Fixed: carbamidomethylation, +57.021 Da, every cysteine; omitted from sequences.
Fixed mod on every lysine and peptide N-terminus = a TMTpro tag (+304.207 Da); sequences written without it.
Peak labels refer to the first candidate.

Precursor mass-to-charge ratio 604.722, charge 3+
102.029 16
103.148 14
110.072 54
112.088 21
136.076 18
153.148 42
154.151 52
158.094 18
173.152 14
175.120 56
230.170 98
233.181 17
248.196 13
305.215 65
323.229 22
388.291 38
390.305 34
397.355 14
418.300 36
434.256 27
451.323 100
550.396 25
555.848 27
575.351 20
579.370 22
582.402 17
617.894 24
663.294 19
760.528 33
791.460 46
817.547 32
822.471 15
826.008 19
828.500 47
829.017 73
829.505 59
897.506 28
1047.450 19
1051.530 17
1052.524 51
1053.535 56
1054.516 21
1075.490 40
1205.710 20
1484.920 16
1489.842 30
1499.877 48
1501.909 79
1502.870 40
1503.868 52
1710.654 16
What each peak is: [(305.215, "whole tag"), (434.256, "b1"), (451.323, "y1"), (550.396, "y2"), (575.351, "b5++"), (760.528, "y4"), (817.547, "y5")]
Best match: EEKGPLVK [fairly confident]
Elemental formula: C64[13C]21H145N13[15N]6O22; Calculated monoisotopic mass: 1811.1338 Da; Intensity explained: 17%; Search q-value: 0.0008; Protein: Microtubule-associated protein 1A (Map1a, Q9QYR6); Protein's organism: Mus musculus; Residues whose order the peaks leave open: E2-K3

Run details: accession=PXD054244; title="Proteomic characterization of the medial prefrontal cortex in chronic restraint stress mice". The biological source of the sample is Mus musculus. Digest: trypsin. Recorded on Orbitrap Fusion Lumos.